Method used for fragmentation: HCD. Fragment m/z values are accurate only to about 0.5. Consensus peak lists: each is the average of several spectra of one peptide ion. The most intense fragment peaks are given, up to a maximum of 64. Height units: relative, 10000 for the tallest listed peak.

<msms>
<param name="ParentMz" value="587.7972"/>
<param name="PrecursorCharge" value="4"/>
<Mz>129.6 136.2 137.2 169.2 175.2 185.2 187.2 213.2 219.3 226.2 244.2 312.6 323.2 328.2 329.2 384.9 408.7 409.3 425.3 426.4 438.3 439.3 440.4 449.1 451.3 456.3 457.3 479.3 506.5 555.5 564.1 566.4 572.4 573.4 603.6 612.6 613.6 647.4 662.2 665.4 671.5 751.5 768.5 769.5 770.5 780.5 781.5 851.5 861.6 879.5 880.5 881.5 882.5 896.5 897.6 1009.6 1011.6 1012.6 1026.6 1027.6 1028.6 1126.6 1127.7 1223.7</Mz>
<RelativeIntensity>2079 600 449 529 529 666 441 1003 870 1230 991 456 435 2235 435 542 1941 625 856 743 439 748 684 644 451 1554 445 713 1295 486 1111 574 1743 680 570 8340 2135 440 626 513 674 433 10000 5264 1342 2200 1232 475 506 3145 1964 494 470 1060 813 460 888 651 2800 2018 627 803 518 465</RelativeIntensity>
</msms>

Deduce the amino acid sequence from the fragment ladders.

In neutral form, the 4+ precursor at m/z 587.7972 has a mass of 2347.160 Da.

y ladder, starting at 19.018 for water plus a proton, read from the C-terminus:
y1 175.2: +156.2 = R
y3 425.3: +250.1 = a gap that fits C + F, or C + M(+15.99), or H + L/I, or S + Y (order open)
y4 572.4: +147.1 = F
y5 671.5: +99.1 = V
y6 768.5: +97.0 = P
y7 896.5: +128.0 = K/Q
y8 1011.6: +115.1 = D
y9 1126.6: +115.0 = D
y10 1223.7: +97.1 = P
Subtract the last y ion from the whole peptide (MH+): 1124.5 = a stretch of undetermined residues

b series | from N-terminus | start H+ (1.007):
b 479.3: +478.3 = a stretch of undetermined residues
b 566.4: +87.1 = S
b 665.4: +99.0 = V
b 780.5: +115.1 = D
b 879.5: +99.0 = V
b 1026.6: +147.1 = F

Between the cleavages of b 1026.6 and y 1223.7, by the precursor mass: 98.9 = V

These steps get as far as {478.3}SVDVFVPDD(K/Q)PVF{250.1}R, leaving the gaps open.

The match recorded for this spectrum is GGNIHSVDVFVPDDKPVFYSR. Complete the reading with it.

478.3: GGNIH, 478.229 by calculation
250.1: YS, 250.095 by calculation
Its calculated mass is 2347.160 Da, and the precursor gives 2347.160.

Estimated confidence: very high, 99%
Marked peaks:
136.2  immonium Y
175.2  y1
213.2  y3^2
244.2  y2-H2O
384.9  y6^2
408.7  y10^3
425.3  y3
451.3  a5
479.3  b5
506.5  y8^2
564.1  y9^2
566.4  b6
572.4  y4
573.4  y4 iso1
612.6  y10^2
647.4  b7-H2O
662.2  y11^2
665.4  b7
671.5  y5
751.5  y6-NH3
768.5  y6
769.5  y6 iso1
780.5  b8
781.5  b8 iso1
851.5  a9
861.6  b9-H2O
879.5  b9
880.5  b9 iso1
896.5  y7
1009.6  b10-NH3
1011.6  y8
1012.6  y8 iso1
1026.6  b10
1027.6  b10 iso1
1126.6  y9
1127.7  y9 iso1
1223.7  y10